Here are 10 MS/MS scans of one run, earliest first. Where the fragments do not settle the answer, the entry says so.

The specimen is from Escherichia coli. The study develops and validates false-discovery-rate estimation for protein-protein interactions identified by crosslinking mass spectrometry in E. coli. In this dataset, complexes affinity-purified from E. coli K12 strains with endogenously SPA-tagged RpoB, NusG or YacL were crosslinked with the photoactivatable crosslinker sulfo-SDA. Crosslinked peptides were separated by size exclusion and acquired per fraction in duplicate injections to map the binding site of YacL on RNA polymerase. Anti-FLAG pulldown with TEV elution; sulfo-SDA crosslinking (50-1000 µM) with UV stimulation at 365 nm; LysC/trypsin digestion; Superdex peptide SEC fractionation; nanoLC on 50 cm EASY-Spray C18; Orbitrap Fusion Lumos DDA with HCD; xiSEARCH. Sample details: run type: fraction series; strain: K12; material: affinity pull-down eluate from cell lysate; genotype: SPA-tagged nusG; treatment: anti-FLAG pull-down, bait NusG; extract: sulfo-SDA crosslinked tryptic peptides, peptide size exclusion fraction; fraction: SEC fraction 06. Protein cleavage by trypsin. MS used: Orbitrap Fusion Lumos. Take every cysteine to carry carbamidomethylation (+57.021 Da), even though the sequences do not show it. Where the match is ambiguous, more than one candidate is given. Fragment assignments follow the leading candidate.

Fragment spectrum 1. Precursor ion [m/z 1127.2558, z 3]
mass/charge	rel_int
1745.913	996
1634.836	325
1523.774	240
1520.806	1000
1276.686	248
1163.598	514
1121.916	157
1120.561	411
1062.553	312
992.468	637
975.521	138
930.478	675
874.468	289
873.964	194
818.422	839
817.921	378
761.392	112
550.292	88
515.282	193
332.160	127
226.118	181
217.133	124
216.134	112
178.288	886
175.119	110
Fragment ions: y1 175.119, internal SK 216.134, internal PGA 226.118, b3-18 332.160, internal PTTSK 515.282, y7 761.392, b14(2+) 817.921, y8 874.468, b17(2+) 930.478, y9 975.521, b8 992.468, y10 1062.553, b9 1120.561, y11 1163.598, y12 1276.686, y14 1520.806, b14 1634.836, y17 1745.913
Putative peptide: YSVLEREDKPTTSKPGAPFITSTLQQAASTR (strong, 90%)
Modified residues: none; Matched intensity: 73%; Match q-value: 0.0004

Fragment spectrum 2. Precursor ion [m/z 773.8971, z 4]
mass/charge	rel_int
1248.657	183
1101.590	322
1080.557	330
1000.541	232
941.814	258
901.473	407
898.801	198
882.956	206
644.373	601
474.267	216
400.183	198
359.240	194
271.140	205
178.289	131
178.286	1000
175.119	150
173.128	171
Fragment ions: y1 175.119, b3 271.140, y3 359.240, b4 400.183, y4 474.267, y6 644.373, y15(2+) 882.956, y8 901.473, y9 1000.541, y10 1101.590, y11 1248.657
Putative peptide: AAQEVANHLGTVHHEIHFTVQEGLDAIR (strong, 90%)
Modified residues: none; Matched intensity: 58%; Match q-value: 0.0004

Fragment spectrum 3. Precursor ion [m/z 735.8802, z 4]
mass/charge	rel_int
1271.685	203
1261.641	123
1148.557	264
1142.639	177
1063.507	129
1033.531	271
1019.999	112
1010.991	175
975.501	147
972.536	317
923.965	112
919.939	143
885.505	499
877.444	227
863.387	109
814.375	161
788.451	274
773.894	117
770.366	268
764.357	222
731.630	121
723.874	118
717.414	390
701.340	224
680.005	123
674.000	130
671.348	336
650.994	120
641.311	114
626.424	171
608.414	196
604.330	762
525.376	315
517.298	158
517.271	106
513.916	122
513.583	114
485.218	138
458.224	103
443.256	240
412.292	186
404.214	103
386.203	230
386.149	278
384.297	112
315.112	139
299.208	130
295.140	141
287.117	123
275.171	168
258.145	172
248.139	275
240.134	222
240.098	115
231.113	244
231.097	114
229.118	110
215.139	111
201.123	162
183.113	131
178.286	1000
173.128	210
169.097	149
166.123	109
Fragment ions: a2 248.139, y2-17 258.145, y2 275.171, y3-18 386.203, y3 404.214, y8(2+) 443.256, internal SIEQ 458.224, y4 517.298, y5 604.330, b12-18(2+) 701.340, y6 717.414, p-17(4+) 731.630, b13-17(2+) 770.366, y7 788.451, y8 885.505, b16-17(2+) 919.939, y9 972.536, b8-18 975.501, b18-17(2+) 1019.999, y11 1142.639, y12 1271.685
Putative peptide: QFLSLM(ox)EKPDVDHIEGLSPAISIEQK (strong, 90%)
Modified residues: oxidation on M6; Matched intensity: 39%; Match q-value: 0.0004

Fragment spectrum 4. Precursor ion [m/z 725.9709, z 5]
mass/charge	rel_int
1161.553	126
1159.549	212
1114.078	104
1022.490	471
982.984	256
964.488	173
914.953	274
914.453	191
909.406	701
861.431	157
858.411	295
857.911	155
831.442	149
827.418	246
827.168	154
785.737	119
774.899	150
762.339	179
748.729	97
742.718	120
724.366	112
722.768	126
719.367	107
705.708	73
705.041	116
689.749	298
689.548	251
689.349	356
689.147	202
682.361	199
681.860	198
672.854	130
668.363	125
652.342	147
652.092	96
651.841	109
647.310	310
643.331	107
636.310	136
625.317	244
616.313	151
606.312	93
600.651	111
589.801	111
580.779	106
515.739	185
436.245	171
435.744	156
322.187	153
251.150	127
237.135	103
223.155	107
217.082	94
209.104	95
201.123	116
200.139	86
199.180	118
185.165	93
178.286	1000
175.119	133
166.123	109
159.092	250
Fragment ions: Imm-W 159.092, y1 175.119, b3 322.187, b12-18(2+) 616.313, b12(2+) 625.317, y6 647.310, b13-18(2+) 672.854, b13(2+) 681.860, b13(2+) M+1 682.361, y30(5+) 689.147, y30(5+) M+1 689.349, y30(5+) M+2 689.548, y30(5+) M+3 689.749, b20(3+) 742.718, y7 762.339, b14(2+) 774.899, b15(2+) 831.442, y15(2+) 857.911, y15(2+) M+1 858.411, y8 909.406, y16(2+) 914.453, y16(2+) M+1 914.953, y26(3+) 964.488, y17(2+) 982.984, y9 1022.490, y10 1159.549
Putative peptide: LAHQERPTAGSTLWLHLAENQLHLFDGETGQR (strong, 90%)
Modified residues: none; Matched intensity: 54%; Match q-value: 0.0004

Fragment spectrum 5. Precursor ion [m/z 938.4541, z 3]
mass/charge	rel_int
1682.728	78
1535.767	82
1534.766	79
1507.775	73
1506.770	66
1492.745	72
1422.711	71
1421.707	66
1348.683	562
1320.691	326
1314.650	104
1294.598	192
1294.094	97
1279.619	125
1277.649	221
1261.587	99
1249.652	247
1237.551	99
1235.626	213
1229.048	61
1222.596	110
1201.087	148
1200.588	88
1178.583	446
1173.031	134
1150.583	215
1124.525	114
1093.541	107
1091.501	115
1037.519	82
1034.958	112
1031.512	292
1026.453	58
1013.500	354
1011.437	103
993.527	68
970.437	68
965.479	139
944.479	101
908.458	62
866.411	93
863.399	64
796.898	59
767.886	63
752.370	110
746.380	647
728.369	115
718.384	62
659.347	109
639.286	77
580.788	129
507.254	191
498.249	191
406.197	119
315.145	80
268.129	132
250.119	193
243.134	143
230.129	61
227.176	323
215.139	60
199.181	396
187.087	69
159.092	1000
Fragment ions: a2 199.181, b2 227.176, internal LEY 406.197, b12-18(2+) 767.886, y15(2+) 970.437, y8 1011.437, y16-17(2+) 1026.453, y16(2+) 1034.958, y17(2+) 1091.501, y9 1124.525, y18(2+) 1173.031, y19-17(2+) 1229.048, y19(2+) 1237.551, y10 1261.587, y20(2+) 1294.094, y20(2+) M+1 1294.598, b12-18 1534.766, b12-18 M+1 1535.767, y13 1682.728
Putative peptide: LLLEYLEEKYEEHLYERDEGDK (strong, 90%)
Modified residues: none; Matched intensity: 23%; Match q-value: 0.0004

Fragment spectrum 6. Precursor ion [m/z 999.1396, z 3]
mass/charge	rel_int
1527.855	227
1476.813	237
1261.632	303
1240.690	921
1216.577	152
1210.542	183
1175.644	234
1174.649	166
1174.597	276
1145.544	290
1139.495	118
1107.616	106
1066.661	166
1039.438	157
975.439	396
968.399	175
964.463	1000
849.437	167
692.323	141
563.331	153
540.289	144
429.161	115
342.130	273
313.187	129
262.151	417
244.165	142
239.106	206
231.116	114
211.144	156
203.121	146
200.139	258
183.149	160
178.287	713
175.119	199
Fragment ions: y1 175.119, y2 262.151, internal AGLA 313.187, internal PDE 342.130, internal SPDE 429.161, y6 692.323, b7 849.437, b8 964.463, y8 968.399, y9-64 975.439, y9 1039.438, y11-64 1145.544, b10 1174.597, y12-64 1216.577, b11 1261.632
Putative peptide: RGFNNFIDPISPDELAGLAM(ox)ESEVDSR (strong, 90%)
Modified residues: oxidation on M20; Matched intensity: 48%; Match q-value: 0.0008

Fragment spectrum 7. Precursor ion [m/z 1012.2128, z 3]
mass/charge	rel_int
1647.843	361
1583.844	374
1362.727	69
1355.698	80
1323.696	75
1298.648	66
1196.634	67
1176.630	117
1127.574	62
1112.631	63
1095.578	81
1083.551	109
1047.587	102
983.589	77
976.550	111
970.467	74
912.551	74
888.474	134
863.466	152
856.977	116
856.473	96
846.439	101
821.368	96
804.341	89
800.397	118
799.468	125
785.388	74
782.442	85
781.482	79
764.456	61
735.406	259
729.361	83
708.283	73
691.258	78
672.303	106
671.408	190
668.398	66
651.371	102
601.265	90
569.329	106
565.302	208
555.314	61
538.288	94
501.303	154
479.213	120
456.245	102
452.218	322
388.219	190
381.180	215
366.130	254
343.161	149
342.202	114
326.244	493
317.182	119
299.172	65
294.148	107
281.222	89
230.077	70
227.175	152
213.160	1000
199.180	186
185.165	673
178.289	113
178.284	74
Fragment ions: a2 185.165, internal LL-28 199.180, b2 213.160, internal LL 227.175, internal DN 230.077, y2 294.148, internal IQG 299.172, y3-64 317.182, b3 326.244, internal LLD 342.202, internal LDN 343.161, internal SDY 366.130, y3 381.180, y4-64 388.219, y4 452.218, internal LLDN 456.245, internal LSDY 479.213, y5-64 501.303, y5 565.302, internal PGMSVE 601.265, b6-17 651.371, b6 668.398, y7-64 671.408, y7 735.406, b7-17 764.456, b7 781.482, y8-64 799.468, y8-17 846.439, y17-64(2+) 856.473, y17-64(2+) M+1 856.977, y8 863.466, y17(2+) 888.474, y9-64 912.551, y9 976.550, y10-64 983.589, y10 1047.587, y21-64(2+) 1095.578, y11-64 1112.631, y21(2+) 1127.574, y11 1176.630, y24(2+) 1298.648, y13 1362.727, y16-64 1583.844, y16 1647.843
Putative peptide: VLLLDNLSDYIKPGMSVEAIQGIIASM(ox)K (very strong, 99%)
Modified residues: oxidation on M27; Matched intensity: 82%; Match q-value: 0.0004

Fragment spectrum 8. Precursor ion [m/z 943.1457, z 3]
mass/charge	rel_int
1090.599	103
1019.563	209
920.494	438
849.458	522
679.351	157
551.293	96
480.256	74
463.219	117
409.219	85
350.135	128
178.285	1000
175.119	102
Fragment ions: y1 175.119, b3 350.135, y3 409.219, b4 463.219, y4 480.256, y5 551.293, y6 679.351, y8 849.458, y9 920.494, y10 1019.563, y11 1090.599
Putative peptide: AYDLLTLAQGEFQADTAVAGLQAAYAR (strong, 90%)
Modified residues: none; Matched intensity: 67%; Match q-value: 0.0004

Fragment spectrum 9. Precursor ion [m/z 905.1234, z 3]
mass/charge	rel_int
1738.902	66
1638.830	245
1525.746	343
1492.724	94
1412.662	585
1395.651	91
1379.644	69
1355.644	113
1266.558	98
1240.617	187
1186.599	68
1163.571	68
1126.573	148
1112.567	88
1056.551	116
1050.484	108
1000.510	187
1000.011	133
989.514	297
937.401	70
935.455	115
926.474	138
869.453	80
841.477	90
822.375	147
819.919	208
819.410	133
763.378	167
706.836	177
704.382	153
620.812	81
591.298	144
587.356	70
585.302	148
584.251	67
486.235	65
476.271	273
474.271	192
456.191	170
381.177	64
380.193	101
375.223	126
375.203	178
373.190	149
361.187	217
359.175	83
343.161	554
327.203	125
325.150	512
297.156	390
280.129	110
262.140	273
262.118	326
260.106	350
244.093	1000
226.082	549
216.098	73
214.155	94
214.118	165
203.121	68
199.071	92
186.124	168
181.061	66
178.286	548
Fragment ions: internal NV-28 186.124, internal NV 214.118, a2 216.098, b2-18 226.082, b2 244.093, internal MQ 260.106, internal FN 262.118, y2 262.140, b3-18 325.150, internal NVL 327.203, b3 343.161, internal VMQ 359.175, internal FNV 361.187, internal MQL 373.190, internal LFN 375.203, y3 375.223, b4-18 456.191, internal LFNV 474.271, y4 476.271, b5-18 584.251, y5 591.298, y11(2+) 620.812, y6 704.382, y13(2+) 706.836, y14(2+) 763.378, y7 819.410, y15(2+) 819.919, y16(2+) 869.453, y17(2+) 926.474, y9 989.514, y18(2+) 1000.011, y18(2+) M+1 1000.510, y19(2+) 1056.551, y10 1126.573, y11 1240.617, y12 1355.644, y13 1412.662, y14 1525.746, y15 1638.830
Putative peptide: ENVMQLFNVLLGDNHGLDIDTLDK (very strong, 99%)
Modified residues: none; Matched intensity: 75%; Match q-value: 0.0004

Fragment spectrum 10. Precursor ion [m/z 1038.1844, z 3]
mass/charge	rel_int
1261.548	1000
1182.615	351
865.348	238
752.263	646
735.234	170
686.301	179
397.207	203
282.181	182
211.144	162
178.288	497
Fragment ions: internal PL 211.144, internal PLA 282.181, internal PGEI 397.207, y11-18(2+) 686.301, y5-17 735.234, y5 752.263, y6 865.348, b11 1182.615, y10 1261.548
Putative peptide: LVAGQVDWIAEPLAFIQPGEILPCCCR (weak, 60%); none of these (weak, 40%)